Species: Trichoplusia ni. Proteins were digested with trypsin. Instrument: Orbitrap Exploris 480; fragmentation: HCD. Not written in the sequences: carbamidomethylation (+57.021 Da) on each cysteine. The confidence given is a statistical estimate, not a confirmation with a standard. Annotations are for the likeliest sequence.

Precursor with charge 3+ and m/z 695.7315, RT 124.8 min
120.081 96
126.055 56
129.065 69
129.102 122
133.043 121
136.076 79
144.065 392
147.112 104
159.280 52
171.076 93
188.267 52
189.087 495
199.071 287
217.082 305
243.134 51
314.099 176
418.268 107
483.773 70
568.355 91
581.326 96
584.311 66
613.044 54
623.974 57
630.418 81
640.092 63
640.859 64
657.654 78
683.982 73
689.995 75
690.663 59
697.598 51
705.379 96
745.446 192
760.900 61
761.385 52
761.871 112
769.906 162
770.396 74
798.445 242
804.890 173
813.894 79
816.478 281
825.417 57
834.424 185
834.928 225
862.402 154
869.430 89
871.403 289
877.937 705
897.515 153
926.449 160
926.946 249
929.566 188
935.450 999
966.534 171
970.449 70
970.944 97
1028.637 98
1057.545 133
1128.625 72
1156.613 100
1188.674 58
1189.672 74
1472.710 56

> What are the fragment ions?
[(129.10, "y1-H2O"), (133.04, "Imm-C(cam)"), (147.11, "y1"), (418.27, "y4"), (568.36, "b5"), (630.42, "y6"), (745.45, "y7"), (798.45, "b7"), (816.48, "y8"), (897.52, "b8"), (929.57, "y9"), (1028.64, "y10"), (1057.55, "b9"), (1128.63, "a10"), (1156.61, "b10"), (1188.67, "y11"), (1189.67, "y11 M+1")]

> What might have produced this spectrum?
#1 LRNALTEVCVLADVLSIAK, probability 99%

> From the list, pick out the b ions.
b5, b7, b8, b9 and b10.

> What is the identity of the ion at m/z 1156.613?
The ion observed at m/z 1156.613 is b10. It represents the first 10 residues (LRNALTEVCV), charge 1+.

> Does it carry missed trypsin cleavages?
Cleavage was missed after R2, for a total of 1.

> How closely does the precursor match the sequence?
The calculated value is m/z 695.7294, and the resulting error is +3.0 ppm.